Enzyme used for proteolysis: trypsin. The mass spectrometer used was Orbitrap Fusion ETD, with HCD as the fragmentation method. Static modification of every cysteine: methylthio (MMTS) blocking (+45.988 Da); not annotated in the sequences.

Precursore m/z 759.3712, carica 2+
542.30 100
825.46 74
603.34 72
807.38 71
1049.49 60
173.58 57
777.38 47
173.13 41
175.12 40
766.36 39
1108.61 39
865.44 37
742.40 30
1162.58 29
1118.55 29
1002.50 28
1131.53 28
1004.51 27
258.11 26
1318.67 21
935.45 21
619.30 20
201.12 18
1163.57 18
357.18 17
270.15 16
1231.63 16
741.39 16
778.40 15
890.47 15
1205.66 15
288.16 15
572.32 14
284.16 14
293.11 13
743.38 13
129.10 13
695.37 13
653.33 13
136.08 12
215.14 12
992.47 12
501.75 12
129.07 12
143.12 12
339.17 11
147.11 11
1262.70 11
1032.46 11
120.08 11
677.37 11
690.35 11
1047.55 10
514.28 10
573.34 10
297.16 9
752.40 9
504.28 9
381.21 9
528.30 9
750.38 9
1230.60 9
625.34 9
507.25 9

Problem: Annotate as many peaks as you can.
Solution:
ion	m/z
y1+	175.12
y5+	619.30
y6+	766.36
y7+	865.44
y8+	1002.50
y8++	501.75
y9+	1131.53
y10+	1230.60
b3+	288.16
b6+	653.33
b7+	752.40
b3-H2O+	270.15
a6+	625.34
precursor-H2O++	750.38
imm. F	120.08

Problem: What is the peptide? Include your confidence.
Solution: SSIVEHVFPSEMR
Confidence in the match: 98%
Other candidates: none in contention
Likely interfering peptide: TVSLNNLSADEVTR, charge 2, m/z 759.89; its peaks: b2+ 201.12, y4+ 504.28, y6+ 690.35, y7+ 777.38, y9+ 1004.51, y10+ 1118.55, y12+ 1318.67